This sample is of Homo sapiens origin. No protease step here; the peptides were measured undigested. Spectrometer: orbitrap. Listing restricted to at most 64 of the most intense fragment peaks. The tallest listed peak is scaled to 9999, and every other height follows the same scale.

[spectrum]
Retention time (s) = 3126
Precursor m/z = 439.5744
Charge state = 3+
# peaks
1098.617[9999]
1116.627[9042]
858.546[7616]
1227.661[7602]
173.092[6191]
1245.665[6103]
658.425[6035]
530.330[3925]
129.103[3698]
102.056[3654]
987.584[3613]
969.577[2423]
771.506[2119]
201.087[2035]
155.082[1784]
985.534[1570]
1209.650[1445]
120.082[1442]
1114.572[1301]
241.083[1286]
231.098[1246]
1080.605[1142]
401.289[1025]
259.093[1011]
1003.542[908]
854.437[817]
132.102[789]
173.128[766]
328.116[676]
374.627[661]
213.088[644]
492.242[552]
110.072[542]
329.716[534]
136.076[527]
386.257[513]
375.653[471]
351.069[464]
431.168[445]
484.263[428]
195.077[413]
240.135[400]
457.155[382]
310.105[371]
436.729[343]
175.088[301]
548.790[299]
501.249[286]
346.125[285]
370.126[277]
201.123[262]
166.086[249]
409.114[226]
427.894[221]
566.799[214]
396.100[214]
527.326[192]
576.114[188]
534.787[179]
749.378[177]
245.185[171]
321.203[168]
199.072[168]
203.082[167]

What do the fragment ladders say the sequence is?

The precursor sits at m/z 439.5744 with charge 3+, so the neutral mass is 1315.701 Da.

The y series goes from the C-terminus, and its starting value is water plus a proton (19.018):
y1 132.102: +113.084 = L/I
y2 245.185: +113.083 = L/I
y3 401.289: +156.104 = R
y4 530.330: +129.041 = E
y5 658.425: +128.095 = K
y6 771.506: +113.081 = L/I
y7 858.546: +87.040 = S
y8 987.584: +129.038 = E
y9 1116.627: +129.043 = E
y10 1245.665: +129.038 = E
The whole peptide (MH+) lies 71.04 above the last y ion, matching A

Result: AEEESLKERLI, 1315.698 Da (calculated). The ladders do not distinguish L from I.

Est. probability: 99%
Fragment annotation: y1 at 132.102 | y2 at 245.185 | y3 at 401.289 | y4 at 530.330 | y5 at 658.425 | y5^2 at 329.716 | y6 at 771.506 | y6^2 at 386.257 | y7 at 858.546 | y8 at 987.584 | y9 at 1116.627 | y10 at 1245.665 | b2 at 201.087 | y5-17^2 at 321.203 | y8-18 at 969.577 | y9-18 at 1098.617 | y10-18 at 1227.661 | a2 at 173.092 | int. SL-28 at 173.128 | int. SL at 201.123 | int. EE-28 at 231.098 | int. EE-18 at 241.083 | int. EE at 259.093 | int. EES-18 at 328.116 | int. EES at 346.125 | immonium E at 102.056